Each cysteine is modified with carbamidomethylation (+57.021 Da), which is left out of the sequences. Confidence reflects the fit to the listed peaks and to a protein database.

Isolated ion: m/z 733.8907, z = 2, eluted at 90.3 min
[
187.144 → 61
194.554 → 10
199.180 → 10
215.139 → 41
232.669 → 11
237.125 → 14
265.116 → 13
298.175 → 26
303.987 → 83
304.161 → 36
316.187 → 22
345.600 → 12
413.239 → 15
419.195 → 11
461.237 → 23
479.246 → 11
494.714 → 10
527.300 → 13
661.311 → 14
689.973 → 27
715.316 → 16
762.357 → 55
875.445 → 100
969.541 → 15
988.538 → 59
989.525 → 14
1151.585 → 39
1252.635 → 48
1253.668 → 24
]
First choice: TLTYIITELDER (0.99)
Modifications: none
Molecular formula: C65H107N15O23
Bonds covered: 8 of 11
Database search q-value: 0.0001
Source protein: V-type proton ATPase subunit D isoform X1 (atp6v1d, A0AC58I272)
Residues the ladder does not order: T1-L2, E8-L9, E11-R12
Fragment ions: 187.144 a2, 215.139 b2, 265.116 int TY, 298.175 b3-H2O, 304.161 y2, 316.187 b3, 419.195 y3, 461.237 b4-H2O, 479.246 b4, 661.311 y5, 762.357 y6, 875.445 y7, 988.538 y8, 1151.585 y9, 1252.635 y10

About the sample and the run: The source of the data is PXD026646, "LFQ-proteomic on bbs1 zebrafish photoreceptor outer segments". The sample was obtained from Danio rerio. Sample conditions: material: photoreceptor outer segments (retina); genotype: bbs1 knockout; time: adult, 5 months; extract: sucrose gradient enriched outer segments. The protease here was trypsin. Note that the data were acquired on Q Exactive HF with HCD fragmentation.